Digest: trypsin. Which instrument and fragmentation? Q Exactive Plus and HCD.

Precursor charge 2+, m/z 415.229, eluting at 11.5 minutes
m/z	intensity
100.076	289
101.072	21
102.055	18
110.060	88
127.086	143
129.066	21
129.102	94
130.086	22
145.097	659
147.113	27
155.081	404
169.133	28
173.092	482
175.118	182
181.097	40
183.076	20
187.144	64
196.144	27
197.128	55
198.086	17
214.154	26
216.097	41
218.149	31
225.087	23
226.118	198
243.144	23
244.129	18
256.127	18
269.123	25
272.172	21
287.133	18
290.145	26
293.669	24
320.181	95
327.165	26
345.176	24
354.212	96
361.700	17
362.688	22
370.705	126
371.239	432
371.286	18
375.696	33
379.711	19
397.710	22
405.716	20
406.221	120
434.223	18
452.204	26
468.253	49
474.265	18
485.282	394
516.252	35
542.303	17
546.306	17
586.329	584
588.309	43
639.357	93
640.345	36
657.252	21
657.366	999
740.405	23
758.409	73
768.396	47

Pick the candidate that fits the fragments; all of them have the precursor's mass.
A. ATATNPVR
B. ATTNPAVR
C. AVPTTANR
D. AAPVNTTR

A.

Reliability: confident, 99%
Ion assignments:
- a2, 145.097
- b2-H2O, 155.081
- internal PV-CO, 169.133
- b2, 173.092
- y1, 175.118
- internal PV, 197.128
- internal TN-H2O, 198.086
- internal TN, 216.097
- b3-H2O, 226.118
- y4^2+, 243.144
- b3, 244.129
- internal ATN-H2O, 269.123
- internal ATN, 287.133
- y5^2+, 293.669
- y6-H2O^2+, 320.181
- b4-H2O, 327.165
- b4, 345.176
- y3-NH3, 354.212
- y7-H2O^2+, 370.705
- y3, 371.239
- y7^2+, 379.711
- parent-H2O^2+, 406.221
- y4-NH3, 468.253
- y4, 485.282
- y5, 586.329
- y6-H2O, 639.357
- y6-NH3, 640.345
- y6, 657.366
- y7-H2O, 740.405
- y7, 758.409